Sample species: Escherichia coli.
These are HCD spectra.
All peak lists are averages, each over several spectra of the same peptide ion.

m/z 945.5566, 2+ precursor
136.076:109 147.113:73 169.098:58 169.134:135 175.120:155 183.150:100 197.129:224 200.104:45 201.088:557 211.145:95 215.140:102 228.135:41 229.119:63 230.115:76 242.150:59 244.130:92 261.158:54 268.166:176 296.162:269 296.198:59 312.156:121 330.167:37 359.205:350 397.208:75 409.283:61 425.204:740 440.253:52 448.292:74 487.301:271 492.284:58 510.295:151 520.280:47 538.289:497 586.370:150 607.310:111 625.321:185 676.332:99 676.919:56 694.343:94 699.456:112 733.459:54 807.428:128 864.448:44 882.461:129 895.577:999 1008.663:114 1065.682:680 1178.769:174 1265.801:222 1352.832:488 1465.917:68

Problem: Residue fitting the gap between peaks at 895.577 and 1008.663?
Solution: gap=113.086; residue=leucine or isoleucine (L/I); residue mass=113.084

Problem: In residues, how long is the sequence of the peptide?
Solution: Residues: 18.

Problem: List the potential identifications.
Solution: Q[Gln->pyro-Glu]LAEISSLGLPVIVKPSR, very strong

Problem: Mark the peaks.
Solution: 895.577 (y8), 425.204 (b4), 1065.682 (y10), 201.088 (int. AE), 538.289 (b5), 1352.832 (y13), 359.205 (y3), 487.301 (y4), 296.162 (b3), 197.129 (a2), 1265.801 (y12), 625.321 (b6), 268.166 (a3), 1178.769 (y11), 175.120 (y1), 510.295 (a5), 586.370 (y5), 882.461 (b9), 807.428 (b8-H2O), 312.156 (int. EIS-H2O), 1008.663 (y9), 699.456 (y6), 607.310 (b6-H2O), 183.150 (int. LP-CO), 211.145 (int. LP), 694.343 (b7-H2O), 397.208 (a4), 1465.917 (y14), 409.283 (int. PVIV), 676.919 (y13^2), 733.459 (y14^2), 520.280 (b5-H2O), 864.448 (b9-H2O), 330.167 (int. EIS)

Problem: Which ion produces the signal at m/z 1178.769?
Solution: Peak m/z 1178.769 -> y11: the last 11 residues (LGLPVIVKPSR), charge 1+.

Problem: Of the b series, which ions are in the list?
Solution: b3, b4, b5, b6 and b9.

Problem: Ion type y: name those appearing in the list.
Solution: y1, y3, y4, y5, y6, y8, y9, y10, y11, y12, y13 and y14.